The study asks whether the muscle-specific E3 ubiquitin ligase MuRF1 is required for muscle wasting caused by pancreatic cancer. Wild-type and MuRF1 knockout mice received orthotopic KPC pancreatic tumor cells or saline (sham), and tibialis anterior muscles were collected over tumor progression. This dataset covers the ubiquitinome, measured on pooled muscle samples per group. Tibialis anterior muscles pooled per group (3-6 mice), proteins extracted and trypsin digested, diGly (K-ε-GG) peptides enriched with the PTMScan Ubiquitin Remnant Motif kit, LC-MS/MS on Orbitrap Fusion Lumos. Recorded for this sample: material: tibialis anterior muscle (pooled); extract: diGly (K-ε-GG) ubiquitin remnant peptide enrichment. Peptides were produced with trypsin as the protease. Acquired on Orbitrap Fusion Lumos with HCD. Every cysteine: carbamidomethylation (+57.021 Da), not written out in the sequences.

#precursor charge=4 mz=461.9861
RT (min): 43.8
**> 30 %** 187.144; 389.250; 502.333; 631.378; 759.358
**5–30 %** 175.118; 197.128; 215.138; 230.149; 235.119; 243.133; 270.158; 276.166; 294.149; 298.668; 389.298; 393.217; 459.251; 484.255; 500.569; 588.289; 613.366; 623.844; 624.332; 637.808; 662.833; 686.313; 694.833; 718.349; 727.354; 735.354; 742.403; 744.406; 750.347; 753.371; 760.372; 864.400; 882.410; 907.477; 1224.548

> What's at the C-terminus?
Residue: lysine (K).

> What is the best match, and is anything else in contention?
1. ITIENTEHYTHLVM(ox)K 0.99

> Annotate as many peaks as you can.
[(294.149, "y2"), (393.217, "y3"), (744.406, "y6"), (907.477, "y7"), (637.808, "y10++"), (694.833, "y11++"), (759.358, "y12++"), (215.138, "b2"), (230.149, "y2-CH4SO"), (662.833, "y11-CH4SO++"), (686.313, "y11-NH3++"), (727.354, "y12-CH4SO++"), (750.347, "y12-H2O++"), (197.128, "b2-H2O"), (718.349, "b12-NH3++"), (187.144, "a2")]

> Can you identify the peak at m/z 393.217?
The ion y3 accounts for m/z 393.217: the last 3 residues (VMK), charge 1+.

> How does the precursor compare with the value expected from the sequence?
The theoretical m/z is 461.9857, which gives an error of +0.8 ppm.

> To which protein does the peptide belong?
Titin (Ttn, A2ASS6), residues 32464 to 32478.